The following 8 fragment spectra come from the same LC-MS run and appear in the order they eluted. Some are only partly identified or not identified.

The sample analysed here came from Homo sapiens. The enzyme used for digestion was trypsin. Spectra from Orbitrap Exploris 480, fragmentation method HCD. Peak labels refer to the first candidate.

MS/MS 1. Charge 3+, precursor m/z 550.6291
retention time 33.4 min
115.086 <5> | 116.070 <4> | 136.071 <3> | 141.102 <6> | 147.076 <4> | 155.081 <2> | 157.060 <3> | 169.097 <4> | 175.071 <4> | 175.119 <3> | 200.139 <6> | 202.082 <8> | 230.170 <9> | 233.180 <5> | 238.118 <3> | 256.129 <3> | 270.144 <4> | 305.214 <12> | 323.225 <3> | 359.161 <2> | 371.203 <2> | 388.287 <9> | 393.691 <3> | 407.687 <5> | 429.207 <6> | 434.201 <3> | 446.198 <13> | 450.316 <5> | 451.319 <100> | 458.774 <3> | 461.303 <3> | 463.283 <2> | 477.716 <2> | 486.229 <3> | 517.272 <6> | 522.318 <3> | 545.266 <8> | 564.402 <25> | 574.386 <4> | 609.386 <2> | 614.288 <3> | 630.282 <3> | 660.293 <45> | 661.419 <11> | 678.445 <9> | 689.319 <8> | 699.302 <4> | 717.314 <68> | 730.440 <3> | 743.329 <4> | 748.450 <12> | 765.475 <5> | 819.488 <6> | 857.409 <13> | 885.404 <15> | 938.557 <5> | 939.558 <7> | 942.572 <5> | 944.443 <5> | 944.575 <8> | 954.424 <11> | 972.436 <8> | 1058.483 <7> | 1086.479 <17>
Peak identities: y1 at 451.32; y2 at 564.40; y3 at 678.45; y4 at 765.48; b2 at 175.07; b4 at 446.20; b5 at 545.27; b6 at 660.29; b7 at 717.31; b7²⁺ at 359.16; b8²⁺ at 407.69; b9 at 885.40; b10 at 972.44; b11 at 1086.48; y3-NH3 at 661.42; y4-NH3 at 748.45; y5-NH3 at 819.49; y6-NH3²⁺ at 458.77; b2-H2O at 157.06; b7-H2O at 699.30; b9-H2O²⁺ at 434.20; b10-H2O at 954.42; b10-H2O²⁺ at 477.72; a2 at 147.08; a5 at 517.27; a7 at 689.32; a9 at 857.41; a10 at 944.44; a11 at 1058.48; PA-CO internal at 141.10; GP internal at 155.08; PA internal at 169.10; SN internal at 202.08; PAS-H2O internal at 238.12; PAS internal at 256.13; DRV internal at 371.20; DRVD internal at 486.23; whole tag at 305.21
Assignment: SSDRVDGPASNLK(tmtpro)
Chance of being right: 99%
Molecular formula: C62[13C]7H117N19[15N]2O25; Bonds covered: 10 of 12

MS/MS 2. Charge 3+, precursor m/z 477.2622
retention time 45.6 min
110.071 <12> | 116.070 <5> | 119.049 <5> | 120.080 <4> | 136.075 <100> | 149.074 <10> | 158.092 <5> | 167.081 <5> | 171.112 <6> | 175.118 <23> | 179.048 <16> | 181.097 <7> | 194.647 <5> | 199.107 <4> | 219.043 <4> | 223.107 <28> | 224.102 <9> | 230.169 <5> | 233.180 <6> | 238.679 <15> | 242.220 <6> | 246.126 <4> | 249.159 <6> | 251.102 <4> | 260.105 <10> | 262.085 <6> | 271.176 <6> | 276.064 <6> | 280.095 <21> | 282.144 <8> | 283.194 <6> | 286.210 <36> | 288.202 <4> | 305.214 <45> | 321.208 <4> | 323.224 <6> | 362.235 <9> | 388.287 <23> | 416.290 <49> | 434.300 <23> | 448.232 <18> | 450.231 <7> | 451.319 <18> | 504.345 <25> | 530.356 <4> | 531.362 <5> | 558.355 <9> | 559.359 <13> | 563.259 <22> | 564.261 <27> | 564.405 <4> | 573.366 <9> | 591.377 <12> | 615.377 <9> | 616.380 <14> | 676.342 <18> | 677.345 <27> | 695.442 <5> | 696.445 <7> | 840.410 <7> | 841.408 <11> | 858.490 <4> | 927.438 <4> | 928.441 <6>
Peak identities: y1 at 175.12; y2 at 288.20; y3 at 448.23; y4 at 563.26; y5 at 676.34; b2 at 504.35; b3 at 591.38; y1-NH3 at 158.09; y2-NH3 at 271.18; b3-H2O at 573.37; Imm-Y at 136.08; whole tag at 305.21
Assignment: K(tmtpro)ASYLDC(cam)IR
Chance of being right: 95%
Molecular formula: C56[13C]7H105N15[15N]2O18S; Bonds covered: 7 of 8

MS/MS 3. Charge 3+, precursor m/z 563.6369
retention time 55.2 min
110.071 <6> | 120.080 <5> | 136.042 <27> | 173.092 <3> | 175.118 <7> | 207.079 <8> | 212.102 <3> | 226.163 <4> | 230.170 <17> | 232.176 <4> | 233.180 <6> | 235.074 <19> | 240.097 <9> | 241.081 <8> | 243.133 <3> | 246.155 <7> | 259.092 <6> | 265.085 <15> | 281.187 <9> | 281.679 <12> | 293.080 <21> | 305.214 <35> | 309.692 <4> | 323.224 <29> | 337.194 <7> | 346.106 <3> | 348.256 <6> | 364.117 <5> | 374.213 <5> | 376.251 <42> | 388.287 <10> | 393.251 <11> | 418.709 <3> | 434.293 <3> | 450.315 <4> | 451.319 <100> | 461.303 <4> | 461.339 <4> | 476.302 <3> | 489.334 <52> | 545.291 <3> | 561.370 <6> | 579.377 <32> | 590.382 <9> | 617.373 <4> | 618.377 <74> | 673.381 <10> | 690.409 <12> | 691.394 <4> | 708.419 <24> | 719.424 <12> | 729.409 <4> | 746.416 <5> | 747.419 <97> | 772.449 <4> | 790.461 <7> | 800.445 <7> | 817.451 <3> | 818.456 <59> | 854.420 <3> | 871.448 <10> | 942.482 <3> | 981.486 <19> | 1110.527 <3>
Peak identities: y1 at 451.32; y1²⁺ at 226.16; y2 at 579.38; y3 at 708.42; y4 at 871.45; y5 at 942.48; b1 at 376.25; b2 at 489.33; b3 at 618.38; b4 at 747.42; b5 at 818.46; b6 at 981.49; b7 at 1110.53; y1-NH3 at 434.29; y2-H2O at 561.37; y2-NH3²⁺ at 281.68; y3-H2O at 690.41; y3-NH3 at 691.39; y4-NH3 at 854.42; b4-H2O at 729.41; b5-H2O at 800.45; a1 at 348.26; a2 at 461.34; a3 at 590.38; a4 at 719.42; a5 at 790.46; AM(diox)-CO internal at 207.08; AM(diox) internal at 235.07; EE-H2O internal at 241.08; LE internal at 243.13; EE internal at 259.09; M(diox)E-CO internal at 265.09; M(diox)E internal at 293.08; EAM(diox)-H2O internal at 346.11; EAM(diox) internal at 364.12; whole tag at 305.21
Assignment: (tmtpro)-ALEEAM(diox)EQK(tmtpro)
Chance of being right: 90%
Molecular formula: C59[13C]14H123N13[15N]4O25S; Bonds covered: 8 of 8

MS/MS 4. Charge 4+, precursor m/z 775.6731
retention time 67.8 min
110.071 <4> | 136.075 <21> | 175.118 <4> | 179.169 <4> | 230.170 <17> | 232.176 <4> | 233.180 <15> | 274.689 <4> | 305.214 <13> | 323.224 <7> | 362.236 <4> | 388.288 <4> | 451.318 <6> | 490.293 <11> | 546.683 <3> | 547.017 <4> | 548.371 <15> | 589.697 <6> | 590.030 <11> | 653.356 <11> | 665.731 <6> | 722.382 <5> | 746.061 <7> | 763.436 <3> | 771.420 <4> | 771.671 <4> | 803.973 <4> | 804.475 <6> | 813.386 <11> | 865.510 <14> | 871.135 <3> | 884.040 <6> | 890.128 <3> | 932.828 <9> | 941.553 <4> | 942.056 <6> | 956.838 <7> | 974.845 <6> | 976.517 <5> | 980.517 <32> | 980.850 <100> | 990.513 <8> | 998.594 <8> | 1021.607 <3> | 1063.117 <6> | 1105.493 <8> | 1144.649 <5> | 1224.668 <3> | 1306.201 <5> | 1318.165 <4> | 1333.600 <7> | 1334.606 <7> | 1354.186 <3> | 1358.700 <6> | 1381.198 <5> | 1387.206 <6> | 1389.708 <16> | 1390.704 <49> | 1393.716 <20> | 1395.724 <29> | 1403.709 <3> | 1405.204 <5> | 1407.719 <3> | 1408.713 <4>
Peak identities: y1 at 451.32; y2 at 548.37; y2²⁺ at 274.69; y5 at 865.51; y6 at 1021.61; y10²⁺ at 884.04; y10³⁺ at 589.70; y11²⁺ at 941.55; y12³⁺ at 665.73; b1 at 362.24; b2 at 490.29; b3 at 653.36; b4 at 813.39; b6 at 1105.49; b8 at 1333.60; precursor-NH3⁴⁺ at 771.42; LDE(me)K(tmtpro) internal at 804.48; Imm-Y at 136.08; whole tag at 305.21; y10³⁺ isotope at 590.03; precursor-NH3⁴⁺ isotope at 771.67; y11²⁺ isotope at 942.06; b8 isotope at 1334.61
Assignment: (tmtpro)-GQYC(cam)YELDE(me)K(tmtpro)AVRPGYPK(tmtpro)
Chance of being right: 80%

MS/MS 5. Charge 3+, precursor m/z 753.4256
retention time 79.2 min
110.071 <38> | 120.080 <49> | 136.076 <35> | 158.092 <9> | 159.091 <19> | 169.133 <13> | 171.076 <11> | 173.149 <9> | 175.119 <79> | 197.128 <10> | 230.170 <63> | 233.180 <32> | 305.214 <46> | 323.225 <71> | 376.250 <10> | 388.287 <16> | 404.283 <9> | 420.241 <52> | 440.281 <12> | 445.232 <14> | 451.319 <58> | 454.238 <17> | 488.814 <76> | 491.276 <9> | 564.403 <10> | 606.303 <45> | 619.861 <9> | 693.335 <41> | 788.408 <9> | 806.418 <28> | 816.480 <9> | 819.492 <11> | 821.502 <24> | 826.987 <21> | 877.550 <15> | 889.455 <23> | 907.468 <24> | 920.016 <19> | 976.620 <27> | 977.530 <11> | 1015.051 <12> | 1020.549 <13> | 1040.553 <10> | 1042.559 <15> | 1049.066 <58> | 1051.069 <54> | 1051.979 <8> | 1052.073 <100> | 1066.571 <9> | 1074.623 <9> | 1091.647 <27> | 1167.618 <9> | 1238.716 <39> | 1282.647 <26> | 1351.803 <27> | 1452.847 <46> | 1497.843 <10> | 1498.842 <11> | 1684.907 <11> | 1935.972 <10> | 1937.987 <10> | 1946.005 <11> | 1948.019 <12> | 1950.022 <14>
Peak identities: none
Assignment: no peptide assigned

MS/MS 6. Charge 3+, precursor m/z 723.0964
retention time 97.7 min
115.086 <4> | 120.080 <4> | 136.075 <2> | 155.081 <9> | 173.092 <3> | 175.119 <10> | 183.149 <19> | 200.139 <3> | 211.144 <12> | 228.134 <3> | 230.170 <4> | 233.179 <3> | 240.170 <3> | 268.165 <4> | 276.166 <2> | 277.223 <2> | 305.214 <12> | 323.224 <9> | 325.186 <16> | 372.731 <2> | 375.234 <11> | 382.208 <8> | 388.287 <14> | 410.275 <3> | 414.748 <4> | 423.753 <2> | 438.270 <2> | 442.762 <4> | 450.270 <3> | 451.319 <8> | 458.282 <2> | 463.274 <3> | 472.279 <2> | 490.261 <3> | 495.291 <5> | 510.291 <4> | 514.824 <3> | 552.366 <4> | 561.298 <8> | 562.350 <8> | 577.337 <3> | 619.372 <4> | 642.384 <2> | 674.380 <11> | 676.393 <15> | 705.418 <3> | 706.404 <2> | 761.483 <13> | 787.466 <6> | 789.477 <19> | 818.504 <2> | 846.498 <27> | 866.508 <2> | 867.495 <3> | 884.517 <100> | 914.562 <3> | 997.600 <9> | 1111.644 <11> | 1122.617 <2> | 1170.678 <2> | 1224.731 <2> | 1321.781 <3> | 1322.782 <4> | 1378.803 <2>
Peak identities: y1 at 175.12; y2 at 276.17; y3 at 375.23; y4 at 490.26; y5 at 561.30; y6 at 674.38; y7 at 787.47; y8 at 884.52; y8²⁺ at 442.76; y9 at 997.60; y10 at 1111.64; y11 at 1224.73; y12 at 1321.78; y13 at 1378.80; b2 at 562.35; b3 at 619.37; b4 at 676.39; b5 at 789.48; b6 at 846.50; b6²⁺ at 423.75; b7²⁺ at 472.28; b9 at 1170.68; b10²⁺ at 642.38; y8-H2O at 866.51; y8-NH3 at 867.50; b6-H2O²⁺ at 414.75; b7-H2O²⁺ at 463.27; a5 at 761.48; a6 at 818.50; GP internal at 155.08; PL-CO internal at 183.15; LN-CO internal at 200.14; PL internal at 211.14; LN internal at 228.13; LGP internal at 268.17; PLN internal at 325.19; GPLN internal at 382.21; PLNI internal at 438.27; PLLAD internal at 510.29; whole tag at 305.21; y12 isotope at 1322.78
Assignment: K(tmtpro)EGGLGPLNIPLLADVTR
Chance of being right: 99%
Molecular formula: C91[13C]7H168N24[15N]2O28; Bonds covered: 16 of 17

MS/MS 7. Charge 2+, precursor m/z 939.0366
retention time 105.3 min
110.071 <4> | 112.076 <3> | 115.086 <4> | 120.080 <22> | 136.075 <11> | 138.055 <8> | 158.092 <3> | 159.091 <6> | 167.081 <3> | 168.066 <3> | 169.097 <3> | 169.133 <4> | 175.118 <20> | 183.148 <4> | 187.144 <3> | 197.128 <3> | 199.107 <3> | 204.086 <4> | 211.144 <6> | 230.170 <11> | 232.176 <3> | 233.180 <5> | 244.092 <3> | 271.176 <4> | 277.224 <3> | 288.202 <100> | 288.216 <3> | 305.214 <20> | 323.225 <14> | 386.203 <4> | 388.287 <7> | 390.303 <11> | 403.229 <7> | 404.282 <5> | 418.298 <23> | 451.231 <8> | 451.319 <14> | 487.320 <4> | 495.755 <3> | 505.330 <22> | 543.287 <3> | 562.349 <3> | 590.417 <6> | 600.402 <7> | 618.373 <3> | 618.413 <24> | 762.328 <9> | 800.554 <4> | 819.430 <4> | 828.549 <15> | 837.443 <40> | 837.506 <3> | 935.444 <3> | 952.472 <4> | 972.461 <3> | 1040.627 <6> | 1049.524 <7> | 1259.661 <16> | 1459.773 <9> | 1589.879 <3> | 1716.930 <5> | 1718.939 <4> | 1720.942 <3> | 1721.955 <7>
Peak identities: y1 at 175.12; y2 at 288.20; y3 at 403.23; y7 at 837.44; y8 at 952.47; y9 at 1049.52; y11 at 1259.66; y13 at 1459.77; b1 at 418.30; b2 at 505.33; b3 at 618.41; b5 at 828.55; b7 at 1040.63; b12 at 1589.88; y1-NH3 at 158.09; y2-NH3 at 271.18; y3-NH3 at 386.20; y7-H2O at 819.43; y8-NH3 at 935.44; b2-H2O at 487.32; b3-H2O at 600.40; a1 at 390.30; a3 at 590.42; a5 at 800.55; LP-CO internal at 183.15; LP internal at 211.14; Imm-F at 120.08; whole tag at 305.21
Assignment: (tmtpro)-ISLPLPN(deam)FSSLN(deam)LR
Chance of being right: 99%
Molecular formula: C80[13C]7H142N18[15N]2O25; Bonds covered: 9 of 13

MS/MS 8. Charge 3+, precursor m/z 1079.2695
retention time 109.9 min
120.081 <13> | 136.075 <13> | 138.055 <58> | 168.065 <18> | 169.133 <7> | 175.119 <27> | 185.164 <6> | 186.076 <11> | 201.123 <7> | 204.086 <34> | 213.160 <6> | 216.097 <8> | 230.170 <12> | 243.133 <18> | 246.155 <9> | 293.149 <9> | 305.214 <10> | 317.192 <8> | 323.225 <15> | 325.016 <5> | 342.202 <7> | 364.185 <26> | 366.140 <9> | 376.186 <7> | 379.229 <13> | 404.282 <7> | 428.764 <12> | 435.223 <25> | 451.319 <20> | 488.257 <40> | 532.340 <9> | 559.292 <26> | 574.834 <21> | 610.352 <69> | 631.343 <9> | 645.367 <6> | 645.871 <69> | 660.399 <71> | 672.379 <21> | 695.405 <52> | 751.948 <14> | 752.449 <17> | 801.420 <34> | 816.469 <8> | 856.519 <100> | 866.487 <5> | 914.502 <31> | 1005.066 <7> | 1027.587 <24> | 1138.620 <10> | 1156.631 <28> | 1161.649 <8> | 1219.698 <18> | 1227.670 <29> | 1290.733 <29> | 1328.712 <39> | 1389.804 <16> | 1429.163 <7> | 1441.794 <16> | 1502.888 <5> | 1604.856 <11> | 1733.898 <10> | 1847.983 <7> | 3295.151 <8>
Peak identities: none
Assignment: no peptide assigned